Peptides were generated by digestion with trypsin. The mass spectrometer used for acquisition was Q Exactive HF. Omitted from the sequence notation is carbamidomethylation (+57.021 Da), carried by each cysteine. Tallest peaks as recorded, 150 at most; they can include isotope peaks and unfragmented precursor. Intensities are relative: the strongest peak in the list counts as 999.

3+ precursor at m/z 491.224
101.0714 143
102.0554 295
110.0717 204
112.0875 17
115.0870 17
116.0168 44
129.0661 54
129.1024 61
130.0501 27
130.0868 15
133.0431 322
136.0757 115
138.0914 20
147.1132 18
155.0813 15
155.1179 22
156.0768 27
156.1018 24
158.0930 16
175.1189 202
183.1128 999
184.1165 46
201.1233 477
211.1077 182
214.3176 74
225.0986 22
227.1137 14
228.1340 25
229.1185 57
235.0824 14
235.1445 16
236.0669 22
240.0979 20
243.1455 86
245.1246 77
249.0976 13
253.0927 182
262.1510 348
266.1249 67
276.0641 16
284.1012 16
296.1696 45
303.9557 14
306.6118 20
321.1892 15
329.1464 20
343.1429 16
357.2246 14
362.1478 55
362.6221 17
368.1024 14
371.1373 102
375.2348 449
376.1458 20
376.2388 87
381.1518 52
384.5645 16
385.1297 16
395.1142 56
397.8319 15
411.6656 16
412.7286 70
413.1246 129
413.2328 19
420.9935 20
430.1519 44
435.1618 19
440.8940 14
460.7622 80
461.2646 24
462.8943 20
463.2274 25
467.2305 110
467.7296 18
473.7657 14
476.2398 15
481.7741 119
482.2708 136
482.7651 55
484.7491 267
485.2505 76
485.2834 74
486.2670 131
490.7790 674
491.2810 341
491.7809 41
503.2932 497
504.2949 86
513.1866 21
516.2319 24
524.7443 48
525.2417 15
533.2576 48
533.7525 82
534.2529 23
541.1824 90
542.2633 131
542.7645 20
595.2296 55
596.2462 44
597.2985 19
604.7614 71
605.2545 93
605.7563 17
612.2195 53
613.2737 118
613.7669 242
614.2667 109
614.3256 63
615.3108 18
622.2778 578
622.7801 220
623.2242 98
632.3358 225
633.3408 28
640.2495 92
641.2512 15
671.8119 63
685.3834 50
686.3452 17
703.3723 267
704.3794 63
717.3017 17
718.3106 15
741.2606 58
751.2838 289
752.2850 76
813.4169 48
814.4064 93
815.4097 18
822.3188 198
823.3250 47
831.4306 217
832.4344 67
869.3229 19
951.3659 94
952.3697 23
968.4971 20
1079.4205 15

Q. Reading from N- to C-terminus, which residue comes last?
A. That is arginine (R).

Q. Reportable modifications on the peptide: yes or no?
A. No modification to report.

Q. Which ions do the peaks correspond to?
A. y1 +R at 175.1189, y2 +S at 262.1510, y3 +L at 375.2348, y4 +Q at 503.2932, y5 +E at 632.3358, y6 +A at 703.3723, y7 +Q at 831.4306, y8 +H at 968.4971, y8(2+) at 484.7491, y9(2+) +D at 542.2633, y10(2+) +C at 622.2778, y11(2+) +V at 671.8119, b2 +EV at 229.1185, y1-NH3 at 158.0930, y2-NH3 at 245.1246, y3-H2O at 357.2246, y4-H2O at 485.2834, y4-NH3 at 486.2670, y4-H2O(2+) at 243.1455, y5-H2O at 614.3256, y5-NH3 at 615.3108, y6-NH3 at 686.3452, y7-H2O at 813.4169, y7-NH3 at 814.4064, y8-NH3(2+) at 476.2398, y9-H2O(2+) at 533.2576, y9-NH3(2+) at 533.7525, y10-H2O(2+) at 613.2737, y10-NH3(2+) at 613.7669, b2-H2O at 211.1077, b3-H2O at 371.1373, b5-H2O at 623.2242, b6-H2O at 751.2838, b6-H2O(2+) at 376.1458, b7-H2O at 822.3188, b7-H2O(2+) at 411.6656, b8-H2O at 951.3659, b9-H2O at 1079.4205, a1 at 102.0554, a2 at 201.1233, int. DH-CO at 225.0986, int. DH at 253.0927, int. HQ at 266.1249, int. CD at 276.0641, int. QAE at 329.1464, int. DHQ at 381.1518, int. CDH at 413.1246, int. CDHQ at 541.1824, immonium Q at 101.0714, immonium H at 110.0717, immonium R-NH3 at 112.0875, immonium C(cam) at 133.0431, y3 isotope at 376.2388, y8(2+) isotope at 485.2505, y4 isotope at 504.2949, y9-NH3(2+) isotope at 534.2529, y9(2+) isotope at 542.7645, y10-NH3(2+) isotope at 614.2667, y10(2+) isotope at 622.7801, y5 isotope at 633.3408, y6 isotope at 704.3794, b6-H2O isotope at 752.2850, y7-NH3 isotope at 815.4097, b7-H2O isotope at 823.3250, y7 isotope at 832.4344, b8-H2O isotope at 952.3697

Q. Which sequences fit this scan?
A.
- EVCDHQAEQLSR (0.99)